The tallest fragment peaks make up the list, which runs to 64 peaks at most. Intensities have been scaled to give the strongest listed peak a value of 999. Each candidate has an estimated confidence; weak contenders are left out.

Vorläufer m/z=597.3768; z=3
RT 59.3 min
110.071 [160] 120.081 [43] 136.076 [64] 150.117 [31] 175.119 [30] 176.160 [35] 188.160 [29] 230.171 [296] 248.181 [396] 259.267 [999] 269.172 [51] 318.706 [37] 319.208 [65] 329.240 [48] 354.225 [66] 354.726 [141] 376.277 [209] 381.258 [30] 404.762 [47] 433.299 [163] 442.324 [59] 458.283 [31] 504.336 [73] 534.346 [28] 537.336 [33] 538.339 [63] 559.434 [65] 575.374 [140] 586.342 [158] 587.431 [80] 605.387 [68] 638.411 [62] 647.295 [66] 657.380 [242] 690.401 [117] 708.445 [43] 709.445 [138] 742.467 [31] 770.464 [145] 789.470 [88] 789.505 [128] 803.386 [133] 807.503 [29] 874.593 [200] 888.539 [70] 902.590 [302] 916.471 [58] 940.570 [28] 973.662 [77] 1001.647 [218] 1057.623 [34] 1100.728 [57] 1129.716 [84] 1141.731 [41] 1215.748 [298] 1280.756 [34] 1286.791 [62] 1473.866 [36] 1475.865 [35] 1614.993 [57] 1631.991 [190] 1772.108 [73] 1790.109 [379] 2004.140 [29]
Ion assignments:
intact tag	230.171
y(1)	376.277
y(2)	433.299
y(3)	504.336
a(1)	559.434
y(4)	575.374
b(1)	587.431
y(5)	690.401
y(6)	789.470
b(2)	789.505
a(3)	874.593
y(7)	888.539
b(3)	902.590
b(5)	1100.728
b(6)	1215.748
b(7)	1286.791
precursor	1790.109
Likeliest peptide: (+229.16)-K(+229.16)W(+15.99)LVVDAAGK(+229.16) (confidence 0.90)
Modifications: a TMT 6/10/11-plex tag on the N-terminus, a TMT 6/10/11-plex tag on K1, oxidation on W2 and a TMT 6/10/11-plex tag on K10
Chemical formula: C75[13C]12H143N16[15N]3O20
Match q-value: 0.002
Observed mass: 1789.109 Da

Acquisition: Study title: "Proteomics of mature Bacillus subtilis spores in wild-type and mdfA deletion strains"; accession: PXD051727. Source organism: Bacillus subtilis PY79. Experimental condition: strain: PY79; material: mature spores; extract: high pH reversed-phase peptide fraction; fraction: 7. The enzyme used for digestion was trypsin. Note that the instrument was Orbitrap Fusion.